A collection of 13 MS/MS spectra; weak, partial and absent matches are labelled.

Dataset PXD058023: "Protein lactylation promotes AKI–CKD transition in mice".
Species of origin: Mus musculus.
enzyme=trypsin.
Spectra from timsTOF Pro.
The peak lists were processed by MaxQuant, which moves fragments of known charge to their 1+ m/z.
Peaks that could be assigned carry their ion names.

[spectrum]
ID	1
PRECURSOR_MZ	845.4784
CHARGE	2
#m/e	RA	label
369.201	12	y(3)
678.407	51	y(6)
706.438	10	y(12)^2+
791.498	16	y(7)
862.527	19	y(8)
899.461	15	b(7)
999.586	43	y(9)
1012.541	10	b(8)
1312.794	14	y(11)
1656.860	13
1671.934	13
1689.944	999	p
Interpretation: DYVVK[hydroxyisobutyryl]HALPLVGHR (85%)

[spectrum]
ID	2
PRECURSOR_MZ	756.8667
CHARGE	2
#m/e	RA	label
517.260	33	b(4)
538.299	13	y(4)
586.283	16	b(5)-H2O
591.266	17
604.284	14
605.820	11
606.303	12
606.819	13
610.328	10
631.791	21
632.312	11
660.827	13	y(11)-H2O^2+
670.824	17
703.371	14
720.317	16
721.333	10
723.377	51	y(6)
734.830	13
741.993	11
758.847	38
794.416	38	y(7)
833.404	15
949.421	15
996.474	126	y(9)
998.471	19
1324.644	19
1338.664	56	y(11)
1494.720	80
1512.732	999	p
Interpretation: SSQK[hydroxyisobutyryl]SDANASYLR (90%)

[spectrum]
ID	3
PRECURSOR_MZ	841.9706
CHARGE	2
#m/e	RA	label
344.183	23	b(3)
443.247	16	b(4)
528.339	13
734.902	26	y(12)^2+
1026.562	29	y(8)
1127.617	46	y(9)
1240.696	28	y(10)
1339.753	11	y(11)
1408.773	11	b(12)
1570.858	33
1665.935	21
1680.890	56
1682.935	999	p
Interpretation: LTEVLTDSHVK[hydroxyisobutyryl]VQK (35%)

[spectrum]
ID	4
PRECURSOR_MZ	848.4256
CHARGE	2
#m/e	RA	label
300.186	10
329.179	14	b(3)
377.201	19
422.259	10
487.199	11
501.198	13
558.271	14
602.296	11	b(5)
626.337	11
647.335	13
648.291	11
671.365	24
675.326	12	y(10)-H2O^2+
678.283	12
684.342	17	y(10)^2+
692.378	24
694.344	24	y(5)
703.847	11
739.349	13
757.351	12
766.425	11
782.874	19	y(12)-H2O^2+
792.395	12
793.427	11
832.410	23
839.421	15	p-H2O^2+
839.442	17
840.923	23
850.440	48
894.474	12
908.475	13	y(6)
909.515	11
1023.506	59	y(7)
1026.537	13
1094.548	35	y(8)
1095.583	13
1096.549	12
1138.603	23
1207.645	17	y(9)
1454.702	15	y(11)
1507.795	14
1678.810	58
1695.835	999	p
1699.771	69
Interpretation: LQSC[Carbamidomethyl]LADK[hydroxyisobutyryl]ENLYR (40%)

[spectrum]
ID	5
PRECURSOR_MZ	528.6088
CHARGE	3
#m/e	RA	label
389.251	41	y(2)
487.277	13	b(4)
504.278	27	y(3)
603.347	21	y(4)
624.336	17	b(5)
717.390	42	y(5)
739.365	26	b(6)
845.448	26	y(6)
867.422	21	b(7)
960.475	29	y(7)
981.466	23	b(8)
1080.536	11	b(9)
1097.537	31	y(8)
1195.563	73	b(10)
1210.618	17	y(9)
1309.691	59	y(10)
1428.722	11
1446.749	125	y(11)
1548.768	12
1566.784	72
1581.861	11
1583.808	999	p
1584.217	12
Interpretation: HHVLHDQNVDK[hydroxyisobutyryl]R (90%)

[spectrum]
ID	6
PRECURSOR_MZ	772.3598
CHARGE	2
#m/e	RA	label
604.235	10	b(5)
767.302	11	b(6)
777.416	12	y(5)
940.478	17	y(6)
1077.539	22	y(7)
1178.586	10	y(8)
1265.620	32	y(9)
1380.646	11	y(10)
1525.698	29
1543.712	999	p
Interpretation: YDSTHYK[hydroxyisobutyryl]ETWK (35%)

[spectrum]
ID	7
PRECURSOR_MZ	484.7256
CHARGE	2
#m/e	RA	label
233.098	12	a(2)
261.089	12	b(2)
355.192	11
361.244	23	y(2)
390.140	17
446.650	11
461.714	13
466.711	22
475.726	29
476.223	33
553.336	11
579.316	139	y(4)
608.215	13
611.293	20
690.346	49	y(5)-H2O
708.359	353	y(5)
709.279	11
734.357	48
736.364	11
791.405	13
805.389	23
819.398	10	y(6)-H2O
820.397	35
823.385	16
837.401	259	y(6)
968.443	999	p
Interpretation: MEESMK[hydroxyisobutyryl]K (80%); alternatively MEESMKK[hydroxyisobutyryl] (5%)
The peaks do not settle the modification site.

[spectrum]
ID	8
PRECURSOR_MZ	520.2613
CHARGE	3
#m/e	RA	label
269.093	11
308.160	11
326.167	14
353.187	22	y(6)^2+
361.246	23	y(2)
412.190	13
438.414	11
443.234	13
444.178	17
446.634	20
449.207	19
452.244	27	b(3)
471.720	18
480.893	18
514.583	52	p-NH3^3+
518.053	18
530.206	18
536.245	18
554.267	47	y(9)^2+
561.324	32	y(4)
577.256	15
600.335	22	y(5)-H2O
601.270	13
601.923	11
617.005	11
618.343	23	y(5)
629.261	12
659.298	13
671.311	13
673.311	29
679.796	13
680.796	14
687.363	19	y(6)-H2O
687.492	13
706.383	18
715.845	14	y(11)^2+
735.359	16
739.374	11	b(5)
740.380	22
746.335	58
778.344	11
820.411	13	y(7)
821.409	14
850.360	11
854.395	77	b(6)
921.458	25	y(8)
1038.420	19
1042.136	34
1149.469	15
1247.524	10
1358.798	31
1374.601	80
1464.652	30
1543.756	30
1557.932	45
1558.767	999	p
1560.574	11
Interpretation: KHWWTDSGAEK[hydroxyisobutyryl]K (85%)

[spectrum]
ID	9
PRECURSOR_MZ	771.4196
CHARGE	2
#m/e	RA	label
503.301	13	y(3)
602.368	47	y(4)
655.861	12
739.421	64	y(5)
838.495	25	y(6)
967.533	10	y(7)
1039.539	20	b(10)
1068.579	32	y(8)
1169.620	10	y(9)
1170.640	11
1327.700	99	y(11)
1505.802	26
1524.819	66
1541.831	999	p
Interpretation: TLTGTTEVHVNK[hydroxyisobutyryl]R (90%)

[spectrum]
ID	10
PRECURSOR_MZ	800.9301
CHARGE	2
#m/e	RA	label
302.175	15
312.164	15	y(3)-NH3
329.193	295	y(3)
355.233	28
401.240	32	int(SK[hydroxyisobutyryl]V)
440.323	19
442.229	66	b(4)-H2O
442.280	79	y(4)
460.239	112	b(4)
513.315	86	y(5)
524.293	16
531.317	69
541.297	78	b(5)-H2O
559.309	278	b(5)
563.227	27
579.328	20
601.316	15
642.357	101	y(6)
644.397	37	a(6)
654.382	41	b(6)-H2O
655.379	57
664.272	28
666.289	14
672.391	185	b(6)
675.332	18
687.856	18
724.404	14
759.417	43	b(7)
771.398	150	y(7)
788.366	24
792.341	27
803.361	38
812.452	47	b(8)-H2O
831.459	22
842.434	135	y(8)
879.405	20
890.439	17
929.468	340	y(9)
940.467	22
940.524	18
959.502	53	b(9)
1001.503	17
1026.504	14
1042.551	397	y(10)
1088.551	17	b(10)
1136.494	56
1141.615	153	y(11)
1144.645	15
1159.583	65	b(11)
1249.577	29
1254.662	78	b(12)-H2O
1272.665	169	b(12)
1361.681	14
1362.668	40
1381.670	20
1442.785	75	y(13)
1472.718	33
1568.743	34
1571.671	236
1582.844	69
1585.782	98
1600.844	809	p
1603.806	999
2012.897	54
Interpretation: SASK[hydroxyisobutyryl]VISAEEALPGR (90%)

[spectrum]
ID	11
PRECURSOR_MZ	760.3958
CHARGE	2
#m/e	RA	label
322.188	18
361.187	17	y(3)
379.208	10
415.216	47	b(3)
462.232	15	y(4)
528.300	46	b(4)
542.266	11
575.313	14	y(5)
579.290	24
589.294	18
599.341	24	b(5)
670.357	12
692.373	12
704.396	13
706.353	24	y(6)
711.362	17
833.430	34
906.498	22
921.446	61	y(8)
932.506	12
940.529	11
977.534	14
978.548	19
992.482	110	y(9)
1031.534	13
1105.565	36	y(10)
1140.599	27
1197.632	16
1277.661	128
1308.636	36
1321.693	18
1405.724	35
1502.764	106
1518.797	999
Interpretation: AEK[hydroxyisobutyryl]IASQMITEGR (90%)

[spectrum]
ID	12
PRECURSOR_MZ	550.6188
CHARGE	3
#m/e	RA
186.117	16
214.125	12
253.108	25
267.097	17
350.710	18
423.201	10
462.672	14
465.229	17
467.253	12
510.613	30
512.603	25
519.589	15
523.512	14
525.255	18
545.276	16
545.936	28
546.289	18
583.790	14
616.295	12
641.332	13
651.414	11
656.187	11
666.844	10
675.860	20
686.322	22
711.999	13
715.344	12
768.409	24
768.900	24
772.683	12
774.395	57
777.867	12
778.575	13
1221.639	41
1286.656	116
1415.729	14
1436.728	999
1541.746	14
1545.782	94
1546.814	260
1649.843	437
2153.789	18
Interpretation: unknown

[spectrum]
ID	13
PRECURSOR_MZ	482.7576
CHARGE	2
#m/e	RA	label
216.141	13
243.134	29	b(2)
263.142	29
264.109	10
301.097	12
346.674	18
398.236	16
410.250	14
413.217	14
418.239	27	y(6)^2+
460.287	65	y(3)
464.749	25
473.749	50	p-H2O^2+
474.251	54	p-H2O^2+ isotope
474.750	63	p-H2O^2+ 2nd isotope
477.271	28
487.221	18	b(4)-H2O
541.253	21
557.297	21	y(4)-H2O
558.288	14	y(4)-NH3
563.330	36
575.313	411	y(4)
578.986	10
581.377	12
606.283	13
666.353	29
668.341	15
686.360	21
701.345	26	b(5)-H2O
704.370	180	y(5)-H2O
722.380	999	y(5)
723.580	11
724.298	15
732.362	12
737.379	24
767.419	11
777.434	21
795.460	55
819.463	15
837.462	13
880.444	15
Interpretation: EIFDK[hydroxyisobutyryl]AR (90%)